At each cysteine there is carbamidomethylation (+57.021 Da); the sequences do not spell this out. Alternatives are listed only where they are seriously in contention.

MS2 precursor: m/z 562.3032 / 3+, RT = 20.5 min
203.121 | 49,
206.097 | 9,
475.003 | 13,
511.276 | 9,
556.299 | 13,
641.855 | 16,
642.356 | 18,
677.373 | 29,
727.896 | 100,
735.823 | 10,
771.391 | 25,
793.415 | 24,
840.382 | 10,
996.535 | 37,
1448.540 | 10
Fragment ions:
ion	m/z
y4	511.276
y6	771.391
y8	996.535
y11^2+	641.855
y12^2+	677.373
y13^2+	727.896
y14^2+	793.415
a2	203.121
precursor-H2O^3+	556.299
y11^2+ isotope	642.356
Interpretation: VMTATGKPKPYHQAR, firm, 99%
PTMs: none; Theoretical neutral mass: 1683.8879 Da; Precursor error: -0.1 ppm; Cleavages seen: 7 of 14; Order not fixed by the main ion series: T5-K7, P8-K9, P10-Y11, H12-R15

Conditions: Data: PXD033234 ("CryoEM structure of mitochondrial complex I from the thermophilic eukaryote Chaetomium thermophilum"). The specimen is from Thermochaetoides thermophila. Purified complex I reduced with TCEP, alkylated with IAA, digested on S-Trap, C18 desalted; nanoLC on 50 cm C18 column, 45 min gradient, Orbitrap Fusion Lumos data-dependent HCD. The sample: material: purified mitochondrial complex I. The proteins underwent trypsin digestion. Recorded with HCD fragmentation (instrument: Orbitrap Fusion Lumos).